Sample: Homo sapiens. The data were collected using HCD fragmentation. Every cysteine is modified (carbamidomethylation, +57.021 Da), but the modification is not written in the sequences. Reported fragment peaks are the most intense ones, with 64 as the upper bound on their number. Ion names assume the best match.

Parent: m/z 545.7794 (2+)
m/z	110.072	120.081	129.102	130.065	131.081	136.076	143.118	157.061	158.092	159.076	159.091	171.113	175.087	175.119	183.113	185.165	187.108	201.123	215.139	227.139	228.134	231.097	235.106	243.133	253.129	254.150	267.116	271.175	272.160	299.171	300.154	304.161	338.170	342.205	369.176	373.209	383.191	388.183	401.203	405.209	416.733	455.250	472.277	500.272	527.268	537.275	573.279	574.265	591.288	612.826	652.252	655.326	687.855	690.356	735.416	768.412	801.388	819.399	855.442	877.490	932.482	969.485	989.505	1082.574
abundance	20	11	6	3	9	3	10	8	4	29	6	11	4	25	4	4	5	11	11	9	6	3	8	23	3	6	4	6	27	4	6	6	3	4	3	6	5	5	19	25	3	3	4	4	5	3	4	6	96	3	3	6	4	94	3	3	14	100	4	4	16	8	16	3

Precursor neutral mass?
Subtract 1.00728 from the m/z and multiply the result by 2: 1089.544 Da.

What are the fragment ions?
* 131.08 = a2+
* 143.12 = internal GL-CO
* 158.09 = y1-NH3+
* 159.08 = b2+
* 159.09 = immonium W
* 171.11 = internal GL
* 175.12 = y1+
* 215.14 = internal LE-CO
* 231.10 = internal TE
* 243.13 = internal LE
* 254.15 = b3-H2O+
* 272.16 = b3+
* 300.15 = internal GLE
* 304.16 = y2+
* 342.21 = internal LEV
* 373.21 = a4+
* 383.19 = b4-H2O+
* 388.18 = y3-NH3+
* 401.20 = b4+
* 405.21 = y3+
* 472.28 = a5+
* 500.27 = b5+
* 573.28 = y4-H2O+
* 574.27 = y4-NH3+
* 591.29 = y4+
* 690.36 = y5+
* 801.39 = y6-H2O+
* 819.40 = y6+
* 932.48 = y7+
* 989.51 = y8+

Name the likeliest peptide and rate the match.
TGLEVWTER
ID confidence: firm

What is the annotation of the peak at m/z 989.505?
m/z 989.505 is due to y8+, that is, the last 8 residues (GLEVWTER), charge 1+.

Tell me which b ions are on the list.
b2, b3, b4 and b5.